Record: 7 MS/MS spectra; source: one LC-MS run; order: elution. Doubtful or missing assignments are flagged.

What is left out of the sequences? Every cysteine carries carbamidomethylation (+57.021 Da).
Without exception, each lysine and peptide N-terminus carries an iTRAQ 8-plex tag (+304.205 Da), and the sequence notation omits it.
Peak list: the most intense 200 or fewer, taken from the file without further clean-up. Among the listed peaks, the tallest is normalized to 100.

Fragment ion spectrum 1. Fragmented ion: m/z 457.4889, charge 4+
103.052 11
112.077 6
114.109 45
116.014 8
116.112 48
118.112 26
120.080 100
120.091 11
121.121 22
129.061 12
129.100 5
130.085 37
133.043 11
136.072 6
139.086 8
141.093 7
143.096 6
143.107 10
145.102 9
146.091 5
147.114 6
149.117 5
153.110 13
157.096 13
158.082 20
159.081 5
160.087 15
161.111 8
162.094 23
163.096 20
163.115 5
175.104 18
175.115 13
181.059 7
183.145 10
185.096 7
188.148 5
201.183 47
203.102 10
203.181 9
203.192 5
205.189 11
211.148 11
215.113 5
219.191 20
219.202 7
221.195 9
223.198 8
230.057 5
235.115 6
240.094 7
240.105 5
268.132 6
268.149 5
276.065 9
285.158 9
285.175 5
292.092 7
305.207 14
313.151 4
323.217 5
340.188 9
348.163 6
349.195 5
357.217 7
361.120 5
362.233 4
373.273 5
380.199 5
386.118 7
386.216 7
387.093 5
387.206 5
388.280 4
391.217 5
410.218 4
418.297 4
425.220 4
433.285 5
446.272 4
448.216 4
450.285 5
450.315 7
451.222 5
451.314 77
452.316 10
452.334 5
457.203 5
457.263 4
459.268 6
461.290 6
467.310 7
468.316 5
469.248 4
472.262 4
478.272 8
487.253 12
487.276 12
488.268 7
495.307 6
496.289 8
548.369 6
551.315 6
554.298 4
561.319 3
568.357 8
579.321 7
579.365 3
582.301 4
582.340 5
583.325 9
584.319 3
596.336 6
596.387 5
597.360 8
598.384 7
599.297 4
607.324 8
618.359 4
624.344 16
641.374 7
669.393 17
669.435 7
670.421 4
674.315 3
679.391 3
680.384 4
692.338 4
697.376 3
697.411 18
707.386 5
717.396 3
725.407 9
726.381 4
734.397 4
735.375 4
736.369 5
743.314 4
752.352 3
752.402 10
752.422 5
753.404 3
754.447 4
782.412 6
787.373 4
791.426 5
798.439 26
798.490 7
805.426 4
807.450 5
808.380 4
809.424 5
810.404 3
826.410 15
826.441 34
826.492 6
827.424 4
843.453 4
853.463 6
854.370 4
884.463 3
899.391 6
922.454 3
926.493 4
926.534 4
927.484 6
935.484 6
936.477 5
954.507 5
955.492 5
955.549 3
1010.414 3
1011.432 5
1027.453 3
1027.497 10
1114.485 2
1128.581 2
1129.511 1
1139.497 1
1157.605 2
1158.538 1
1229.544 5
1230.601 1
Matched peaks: -
Peptide: no reliable match

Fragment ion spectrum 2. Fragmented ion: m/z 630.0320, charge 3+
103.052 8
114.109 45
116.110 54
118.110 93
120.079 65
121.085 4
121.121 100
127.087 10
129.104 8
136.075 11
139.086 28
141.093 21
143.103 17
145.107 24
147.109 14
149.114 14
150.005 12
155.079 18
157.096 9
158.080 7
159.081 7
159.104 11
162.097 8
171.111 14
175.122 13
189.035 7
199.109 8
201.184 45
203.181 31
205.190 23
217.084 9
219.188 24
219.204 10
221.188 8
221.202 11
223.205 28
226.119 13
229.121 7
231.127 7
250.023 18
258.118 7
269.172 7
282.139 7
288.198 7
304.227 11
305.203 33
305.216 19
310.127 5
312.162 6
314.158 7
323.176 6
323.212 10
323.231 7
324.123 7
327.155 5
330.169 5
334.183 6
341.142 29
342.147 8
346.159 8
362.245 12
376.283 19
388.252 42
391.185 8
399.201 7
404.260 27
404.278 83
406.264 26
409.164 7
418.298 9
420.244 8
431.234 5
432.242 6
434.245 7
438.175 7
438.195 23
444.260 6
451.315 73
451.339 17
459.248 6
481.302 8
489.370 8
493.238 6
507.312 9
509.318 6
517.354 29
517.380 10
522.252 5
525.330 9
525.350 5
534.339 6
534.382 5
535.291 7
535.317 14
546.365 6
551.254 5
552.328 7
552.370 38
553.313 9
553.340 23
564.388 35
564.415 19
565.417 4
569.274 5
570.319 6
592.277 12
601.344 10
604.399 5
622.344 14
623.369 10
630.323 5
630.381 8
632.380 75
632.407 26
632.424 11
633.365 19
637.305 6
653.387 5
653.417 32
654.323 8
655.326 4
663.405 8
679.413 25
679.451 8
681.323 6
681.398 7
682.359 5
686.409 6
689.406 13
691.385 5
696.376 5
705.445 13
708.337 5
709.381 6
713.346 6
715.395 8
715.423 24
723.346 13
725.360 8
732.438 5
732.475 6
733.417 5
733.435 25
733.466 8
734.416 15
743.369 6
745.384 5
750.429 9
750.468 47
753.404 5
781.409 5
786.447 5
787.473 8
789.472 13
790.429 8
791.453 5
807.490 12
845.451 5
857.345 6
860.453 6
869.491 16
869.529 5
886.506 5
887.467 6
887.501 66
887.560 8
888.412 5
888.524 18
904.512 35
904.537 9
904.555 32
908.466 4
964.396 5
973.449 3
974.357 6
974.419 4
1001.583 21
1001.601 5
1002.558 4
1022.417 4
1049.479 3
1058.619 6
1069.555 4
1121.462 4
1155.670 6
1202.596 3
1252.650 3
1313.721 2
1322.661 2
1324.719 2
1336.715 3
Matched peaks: 114.109: reporter ion | 116.110: reporter ion | 118.110: reporter ion | 121.121: reporter ion | 341.142: PQD internal | 342.147: PQD internal iso1 | 376.283: a1 | 404.278: b1 | 438.195: PPQD internal | 444.260: y5-NH3(2+) | 451.315: y1 | 489.370: a2 | 517.354: b2 | 564.388: y2 | 604.399: a3 | 632.380: b3 | 679.413: y3 | 715.423: b4-H2O | 733.435: b4 | 789.472: y4-H2O | 807.490: y4 | 869.491: b6-H2O | 886.506: y5-H2O | 887.501: b6 | 904.537: y5 | 1001.583: y6 | 1058.619: y7 | 1155.670: y8 | 1324.719: b10
Peptide: VLDTPGPPQDLK - probable, 90%
Molecular formula: C71[13C]14H142N20[15N]2O25; Theoretical neutral mass: 1887.0927 Da; Precursor error: -9.8 ppm; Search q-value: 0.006; Species: Felis catus

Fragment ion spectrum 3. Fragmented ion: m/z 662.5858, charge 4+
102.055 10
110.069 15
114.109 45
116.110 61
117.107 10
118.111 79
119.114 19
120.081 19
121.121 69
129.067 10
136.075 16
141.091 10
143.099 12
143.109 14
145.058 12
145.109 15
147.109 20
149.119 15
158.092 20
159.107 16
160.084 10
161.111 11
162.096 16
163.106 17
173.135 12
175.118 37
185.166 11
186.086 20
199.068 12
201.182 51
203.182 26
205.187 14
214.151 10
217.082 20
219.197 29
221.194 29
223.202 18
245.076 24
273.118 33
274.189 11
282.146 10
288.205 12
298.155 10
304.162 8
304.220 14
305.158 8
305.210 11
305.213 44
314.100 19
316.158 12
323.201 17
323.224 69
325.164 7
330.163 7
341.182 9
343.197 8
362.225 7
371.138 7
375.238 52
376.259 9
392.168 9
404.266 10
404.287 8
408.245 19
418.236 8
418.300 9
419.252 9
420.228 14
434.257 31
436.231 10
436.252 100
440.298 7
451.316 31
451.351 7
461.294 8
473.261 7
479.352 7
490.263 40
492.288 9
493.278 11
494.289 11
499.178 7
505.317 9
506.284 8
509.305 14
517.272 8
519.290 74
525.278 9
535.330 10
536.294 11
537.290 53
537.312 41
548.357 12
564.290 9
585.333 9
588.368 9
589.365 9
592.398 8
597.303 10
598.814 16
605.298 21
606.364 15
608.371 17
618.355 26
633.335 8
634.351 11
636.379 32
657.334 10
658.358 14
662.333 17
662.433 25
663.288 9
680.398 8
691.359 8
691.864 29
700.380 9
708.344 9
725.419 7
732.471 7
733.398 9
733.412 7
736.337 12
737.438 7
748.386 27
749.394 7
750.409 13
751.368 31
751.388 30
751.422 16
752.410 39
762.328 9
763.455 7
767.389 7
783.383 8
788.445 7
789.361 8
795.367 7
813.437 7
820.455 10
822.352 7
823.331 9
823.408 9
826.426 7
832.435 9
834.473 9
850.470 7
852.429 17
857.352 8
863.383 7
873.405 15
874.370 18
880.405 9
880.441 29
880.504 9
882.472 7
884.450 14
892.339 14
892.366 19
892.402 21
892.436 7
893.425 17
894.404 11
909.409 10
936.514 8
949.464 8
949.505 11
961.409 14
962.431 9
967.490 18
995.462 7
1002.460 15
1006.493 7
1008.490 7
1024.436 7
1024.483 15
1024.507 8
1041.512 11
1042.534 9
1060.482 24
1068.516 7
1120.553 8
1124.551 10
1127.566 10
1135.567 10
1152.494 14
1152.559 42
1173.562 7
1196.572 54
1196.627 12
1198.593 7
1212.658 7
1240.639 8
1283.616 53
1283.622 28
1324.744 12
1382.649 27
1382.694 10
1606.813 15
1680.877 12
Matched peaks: -
Peptide: none found

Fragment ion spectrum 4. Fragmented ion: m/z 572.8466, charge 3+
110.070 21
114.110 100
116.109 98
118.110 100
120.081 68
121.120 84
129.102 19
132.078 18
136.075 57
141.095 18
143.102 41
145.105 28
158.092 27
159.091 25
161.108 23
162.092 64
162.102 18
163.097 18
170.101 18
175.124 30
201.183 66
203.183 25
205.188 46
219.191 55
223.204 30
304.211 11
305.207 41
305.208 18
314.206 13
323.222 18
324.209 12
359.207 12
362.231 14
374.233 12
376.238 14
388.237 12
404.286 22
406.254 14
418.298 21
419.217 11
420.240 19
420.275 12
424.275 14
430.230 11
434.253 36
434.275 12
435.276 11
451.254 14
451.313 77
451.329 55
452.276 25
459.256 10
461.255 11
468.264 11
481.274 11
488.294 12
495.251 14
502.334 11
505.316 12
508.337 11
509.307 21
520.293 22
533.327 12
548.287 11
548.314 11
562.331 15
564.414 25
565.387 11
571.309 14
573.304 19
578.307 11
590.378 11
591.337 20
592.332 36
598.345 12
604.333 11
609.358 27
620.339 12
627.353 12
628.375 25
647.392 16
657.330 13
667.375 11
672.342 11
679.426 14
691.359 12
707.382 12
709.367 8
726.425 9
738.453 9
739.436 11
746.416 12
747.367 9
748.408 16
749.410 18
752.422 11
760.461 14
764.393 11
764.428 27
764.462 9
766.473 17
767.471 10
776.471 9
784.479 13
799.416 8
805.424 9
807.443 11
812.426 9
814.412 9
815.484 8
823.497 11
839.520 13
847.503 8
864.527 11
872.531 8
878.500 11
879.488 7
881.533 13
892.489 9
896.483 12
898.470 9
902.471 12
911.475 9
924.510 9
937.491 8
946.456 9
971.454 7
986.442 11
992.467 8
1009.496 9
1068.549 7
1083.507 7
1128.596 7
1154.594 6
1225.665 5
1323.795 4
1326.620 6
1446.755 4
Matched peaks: -
Peptide: no peptide assigned

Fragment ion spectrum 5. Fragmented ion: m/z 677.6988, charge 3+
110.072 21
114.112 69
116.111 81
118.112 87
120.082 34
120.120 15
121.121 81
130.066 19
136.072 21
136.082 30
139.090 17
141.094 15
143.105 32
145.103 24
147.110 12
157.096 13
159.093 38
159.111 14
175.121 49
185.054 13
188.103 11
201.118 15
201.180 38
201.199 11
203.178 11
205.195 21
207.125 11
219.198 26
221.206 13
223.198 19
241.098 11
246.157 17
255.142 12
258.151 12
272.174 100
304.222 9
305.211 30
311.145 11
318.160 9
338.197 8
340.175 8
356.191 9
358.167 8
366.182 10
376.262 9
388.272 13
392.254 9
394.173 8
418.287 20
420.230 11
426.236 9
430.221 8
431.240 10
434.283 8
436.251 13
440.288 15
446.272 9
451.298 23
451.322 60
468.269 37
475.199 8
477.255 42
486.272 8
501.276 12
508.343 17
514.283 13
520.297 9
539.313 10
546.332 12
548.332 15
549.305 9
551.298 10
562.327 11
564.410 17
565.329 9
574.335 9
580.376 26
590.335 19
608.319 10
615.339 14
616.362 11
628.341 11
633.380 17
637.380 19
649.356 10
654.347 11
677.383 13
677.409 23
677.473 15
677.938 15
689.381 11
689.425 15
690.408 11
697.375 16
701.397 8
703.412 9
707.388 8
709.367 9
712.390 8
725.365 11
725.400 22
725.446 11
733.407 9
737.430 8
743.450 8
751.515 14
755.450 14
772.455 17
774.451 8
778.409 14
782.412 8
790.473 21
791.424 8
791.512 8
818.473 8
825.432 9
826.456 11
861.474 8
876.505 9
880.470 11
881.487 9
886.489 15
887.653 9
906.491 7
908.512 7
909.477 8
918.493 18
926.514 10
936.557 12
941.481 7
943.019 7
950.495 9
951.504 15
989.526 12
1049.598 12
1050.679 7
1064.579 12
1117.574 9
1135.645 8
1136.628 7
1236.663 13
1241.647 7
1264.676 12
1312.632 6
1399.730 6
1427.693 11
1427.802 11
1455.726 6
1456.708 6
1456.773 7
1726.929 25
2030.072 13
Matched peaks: 114.112: reporter ion | 116.111: reporter ion | 118.112: reporter ion | 120.120: reporter ion | 121.121: reporter ion | 175.121: y1 | 255.142: y2-NH3 | 272.174: y2 | 305.211: whole tag | 440.288: a1 | 468.269: b1 | 615.339: b2 | 628.341: y6 | 707.388: y7-H2O | 725.400: y7 | 778.409: b3 | 782.412: y14(2+) | 880.470: b13(2+) | 881.487: y8 | 950.495: b5 | 951.504: y9-NH3 | 1064.579: y10-NH3 | 1135.645: y11-NH3 | 1236.663: y12-NH3 | 1399.730: y13-NH3
Peptide: YFYTAISRPGLGEPR - probable, 95%
Molecular formula: C87[13C]7H143N24[15N]O25; Theoretical neutral mass: 2030.0892 Da; Precursor error: -7.2 ppm; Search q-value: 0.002

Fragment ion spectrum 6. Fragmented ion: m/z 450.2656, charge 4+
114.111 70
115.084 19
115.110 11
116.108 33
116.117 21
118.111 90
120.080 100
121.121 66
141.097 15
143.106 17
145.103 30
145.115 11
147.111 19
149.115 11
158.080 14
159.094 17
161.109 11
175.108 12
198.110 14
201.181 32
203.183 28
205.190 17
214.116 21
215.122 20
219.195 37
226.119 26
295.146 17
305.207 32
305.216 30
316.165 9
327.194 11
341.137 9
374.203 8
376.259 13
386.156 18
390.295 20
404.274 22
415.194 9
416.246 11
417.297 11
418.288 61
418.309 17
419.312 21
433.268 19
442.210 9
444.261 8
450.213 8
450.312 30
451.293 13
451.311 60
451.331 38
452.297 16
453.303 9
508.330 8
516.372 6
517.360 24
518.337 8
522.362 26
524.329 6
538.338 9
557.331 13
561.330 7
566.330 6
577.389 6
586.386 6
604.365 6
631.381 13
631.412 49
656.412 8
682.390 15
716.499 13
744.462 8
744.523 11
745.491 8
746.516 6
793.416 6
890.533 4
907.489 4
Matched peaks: 114.111: reporter ion | 115.110: reporter ion | 116.108: reporter ion | 116.117: reporter ion | 118.111: reporter ion | 121.121: reporter ion | 305.216: whole tag | 390.295: a1 | 517.360: b2 | 522.362: y2 | 631.412: b3 | 682.390: y3 | 793.416: y4-NH3 | 907.489: y5
Peptide: IVNLFPQCAK - possible, 50%; alternatively other - possible, 50%

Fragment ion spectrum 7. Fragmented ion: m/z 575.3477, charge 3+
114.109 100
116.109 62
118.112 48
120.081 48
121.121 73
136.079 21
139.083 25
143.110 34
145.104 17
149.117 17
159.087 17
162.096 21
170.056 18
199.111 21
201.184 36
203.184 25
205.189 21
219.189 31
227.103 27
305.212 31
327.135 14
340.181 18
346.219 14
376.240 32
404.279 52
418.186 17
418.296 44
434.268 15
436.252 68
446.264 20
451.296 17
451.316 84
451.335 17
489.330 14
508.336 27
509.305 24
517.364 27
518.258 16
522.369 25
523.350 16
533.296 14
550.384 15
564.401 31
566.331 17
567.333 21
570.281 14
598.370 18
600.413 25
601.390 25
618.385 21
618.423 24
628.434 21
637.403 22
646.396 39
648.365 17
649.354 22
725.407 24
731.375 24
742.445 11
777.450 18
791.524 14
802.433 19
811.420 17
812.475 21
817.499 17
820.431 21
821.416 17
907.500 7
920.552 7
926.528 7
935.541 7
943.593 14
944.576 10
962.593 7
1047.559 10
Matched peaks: -
Peptide: not identified

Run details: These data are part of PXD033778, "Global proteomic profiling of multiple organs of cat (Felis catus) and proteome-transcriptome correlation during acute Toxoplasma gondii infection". Sample species: Felis catus. Sample conditions: time: 7 days post-infection. Protease: trypsin. Instrument = TripleTOF 5600.